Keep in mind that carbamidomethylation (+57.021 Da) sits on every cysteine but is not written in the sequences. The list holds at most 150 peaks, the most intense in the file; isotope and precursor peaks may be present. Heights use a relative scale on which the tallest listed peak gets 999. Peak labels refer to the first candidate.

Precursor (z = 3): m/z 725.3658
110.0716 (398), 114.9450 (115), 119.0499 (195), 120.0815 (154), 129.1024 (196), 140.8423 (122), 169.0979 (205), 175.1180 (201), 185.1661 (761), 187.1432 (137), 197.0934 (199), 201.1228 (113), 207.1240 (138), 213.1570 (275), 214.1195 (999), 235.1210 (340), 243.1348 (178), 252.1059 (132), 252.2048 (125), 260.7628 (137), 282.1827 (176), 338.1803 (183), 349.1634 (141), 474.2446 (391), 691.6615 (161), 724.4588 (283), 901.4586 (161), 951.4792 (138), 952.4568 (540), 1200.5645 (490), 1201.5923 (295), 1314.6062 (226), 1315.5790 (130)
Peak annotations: {"175.1180": "y1 +R", "474.2446": "y4 +PAM", "901.4586": "y8", "1200.5645": "y11 +PAM", "1314.6062": "y12 +N", "214.1195": "b2 +VN", "197.0934": "b2-NH3", "110.0716": "imm. H"}
Peptide call: VNIEVAPHNPAMDALQPAMR
Posterior probability: 90%
Mods: none; Calculated monoisotopic mass: 2173.0772 Da; Precursor mass error: -0.8 ppm; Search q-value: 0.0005; Order taken from the database: V1-N2, I3-H8, P10-M12, D13-Q16, P17-M19

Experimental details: The material is from Mycobacterium tuberculosis. Conditions of this sample: material: cells; medium: Middlebrook 7H9 with OADC; extract: whole-cell lysate, in-gel trypsin digest. Digestion enzyme: trypsin. Note that the instrument was Q Exactive.